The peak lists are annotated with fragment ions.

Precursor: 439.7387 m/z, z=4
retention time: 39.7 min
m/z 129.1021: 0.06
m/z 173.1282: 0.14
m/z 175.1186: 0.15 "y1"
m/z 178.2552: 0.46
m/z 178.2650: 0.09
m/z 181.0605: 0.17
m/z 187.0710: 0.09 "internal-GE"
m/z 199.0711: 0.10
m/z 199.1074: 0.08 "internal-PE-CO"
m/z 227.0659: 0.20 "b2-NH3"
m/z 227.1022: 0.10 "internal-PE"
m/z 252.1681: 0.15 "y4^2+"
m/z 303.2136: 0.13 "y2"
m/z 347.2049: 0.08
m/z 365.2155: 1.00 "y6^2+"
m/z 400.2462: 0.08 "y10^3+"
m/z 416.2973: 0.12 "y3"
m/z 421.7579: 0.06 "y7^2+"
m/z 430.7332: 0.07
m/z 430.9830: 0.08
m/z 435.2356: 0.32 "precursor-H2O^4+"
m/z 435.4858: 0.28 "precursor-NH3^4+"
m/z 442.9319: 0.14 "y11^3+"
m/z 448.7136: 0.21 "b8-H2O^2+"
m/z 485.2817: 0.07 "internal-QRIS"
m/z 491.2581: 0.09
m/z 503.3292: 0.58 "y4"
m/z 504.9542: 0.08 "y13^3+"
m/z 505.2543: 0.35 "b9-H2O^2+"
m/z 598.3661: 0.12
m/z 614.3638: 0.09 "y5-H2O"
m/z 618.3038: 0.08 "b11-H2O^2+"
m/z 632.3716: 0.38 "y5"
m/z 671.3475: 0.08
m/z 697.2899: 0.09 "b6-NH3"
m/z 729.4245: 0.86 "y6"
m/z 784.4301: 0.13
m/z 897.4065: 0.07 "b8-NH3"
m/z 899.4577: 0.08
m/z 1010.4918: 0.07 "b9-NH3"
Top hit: QDGEQRISLPESLKR
Estimated confidence: high, 99%
Precursor mass error: -1.0 ppm
Explained intensity: 77%
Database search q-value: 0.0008
From protein: Complement C3 (C3, P01024)
Residues: 276-290
Organism: Homo sapiens
Precursor neutral mass: 1754.926 Da

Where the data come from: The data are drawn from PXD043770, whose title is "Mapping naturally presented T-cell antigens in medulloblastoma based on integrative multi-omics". This one is from Homo sapiens. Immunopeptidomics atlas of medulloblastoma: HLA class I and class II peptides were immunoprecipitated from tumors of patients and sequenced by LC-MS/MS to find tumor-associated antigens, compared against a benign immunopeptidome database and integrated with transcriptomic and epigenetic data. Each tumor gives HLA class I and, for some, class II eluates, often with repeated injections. Experimental condition: material: brain tumor tissue; clinical group: medulloblastoma; extract: HLA class II immunoprecipitation (Tü39 and L243). Enzyme: none (no digestion step). Spectra were acquired by HCD fragmentation; the instrument was Orbitrap Fusion Lumos.